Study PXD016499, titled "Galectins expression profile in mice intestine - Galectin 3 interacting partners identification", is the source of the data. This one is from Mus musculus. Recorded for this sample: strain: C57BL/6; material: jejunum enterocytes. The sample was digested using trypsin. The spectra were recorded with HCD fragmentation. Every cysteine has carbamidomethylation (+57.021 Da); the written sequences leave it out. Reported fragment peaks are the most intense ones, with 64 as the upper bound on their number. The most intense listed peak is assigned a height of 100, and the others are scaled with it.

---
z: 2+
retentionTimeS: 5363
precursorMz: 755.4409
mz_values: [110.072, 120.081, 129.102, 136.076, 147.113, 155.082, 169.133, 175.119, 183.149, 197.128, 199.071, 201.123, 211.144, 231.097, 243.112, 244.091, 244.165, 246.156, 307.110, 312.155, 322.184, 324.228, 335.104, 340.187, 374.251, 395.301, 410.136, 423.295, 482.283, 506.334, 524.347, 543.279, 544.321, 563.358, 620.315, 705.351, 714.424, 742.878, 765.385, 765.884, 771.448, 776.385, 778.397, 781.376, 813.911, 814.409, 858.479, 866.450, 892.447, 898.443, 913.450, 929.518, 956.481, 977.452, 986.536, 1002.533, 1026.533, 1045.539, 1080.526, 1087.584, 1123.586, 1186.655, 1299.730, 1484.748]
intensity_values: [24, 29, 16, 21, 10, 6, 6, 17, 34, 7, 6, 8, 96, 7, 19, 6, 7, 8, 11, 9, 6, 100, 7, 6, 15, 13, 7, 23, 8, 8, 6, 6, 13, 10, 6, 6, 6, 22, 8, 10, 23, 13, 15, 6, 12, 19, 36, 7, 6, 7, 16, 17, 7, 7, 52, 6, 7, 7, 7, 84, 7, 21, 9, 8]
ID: (+26.02)-LALVTGASGGIGAAVAR (probable, 85%)
Precursor error: -0.2 ppm; Share of listed intensity explained: 56%; Bonds covered: 11 of 16; Organism: Mus musculus; Measured neutral mass: 1508.867 Da; Order not shown by the fragments: L1-A2, G10-I11, G12-V15
Interpreted peaks: 175.119 y1; 183.149 a2; 201.123 int VT; 211.144 b2; 246.156 y2; 324.228 b3; 395.301 a4; 423.295 b4; 506.334 b5-H2O; 524.347 b5; 544.321 y6; 563.358 b6-H2O; 714.424 y8; 771.448 y9; 858.479 y10; 929.518 y11; 986.536 y12; 1087.584 y13; 1186.655 y14; 1299.730 y15